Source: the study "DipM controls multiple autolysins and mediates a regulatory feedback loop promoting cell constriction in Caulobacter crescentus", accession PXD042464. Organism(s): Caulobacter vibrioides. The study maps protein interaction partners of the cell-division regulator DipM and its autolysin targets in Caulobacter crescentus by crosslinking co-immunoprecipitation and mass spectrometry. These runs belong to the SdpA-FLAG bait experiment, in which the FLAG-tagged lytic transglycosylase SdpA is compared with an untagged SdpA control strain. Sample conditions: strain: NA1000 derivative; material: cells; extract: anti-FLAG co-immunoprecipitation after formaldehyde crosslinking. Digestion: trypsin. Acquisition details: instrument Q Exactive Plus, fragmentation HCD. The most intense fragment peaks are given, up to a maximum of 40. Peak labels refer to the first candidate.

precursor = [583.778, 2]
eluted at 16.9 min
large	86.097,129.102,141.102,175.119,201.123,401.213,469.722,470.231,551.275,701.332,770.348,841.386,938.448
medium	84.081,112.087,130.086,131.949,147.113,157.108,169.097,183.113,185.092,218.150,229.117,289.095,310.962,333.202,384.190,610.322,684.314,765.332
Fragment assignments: {"147.11": "y1", "218.15": "y2", "610.32": "y5", "770.35": "y6", "841.39": "y7", "469.72": "y8++", "229.12": "b2", "129.10": "y1-H2O", "130.09": "y1-NH3", "201.12": "a2", "141.10": "int(PA-CO)", "169.10": "int(PA)", "289.10": "int(C(cam)Q)", "84.08": "immonium K-NH3", "86.10": "immonium L/I"}
Proposed peptide: IDPAC(cam)QYTAK (0.99)
Mods: carbamidomethylation on C5 | Elemental formula: C50H79N13O17S | Calculated monoisotopic mass: 1165.5438 Da | Matched intensity: 53% | Bond coverage: 6 of 9 | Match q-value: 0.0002 | From protein: Endonuclease (CCNA_00579, A0A0H3C426) | Observed mass: 1165.541 Da | Order taken from the database: I1-D2, Q6-T8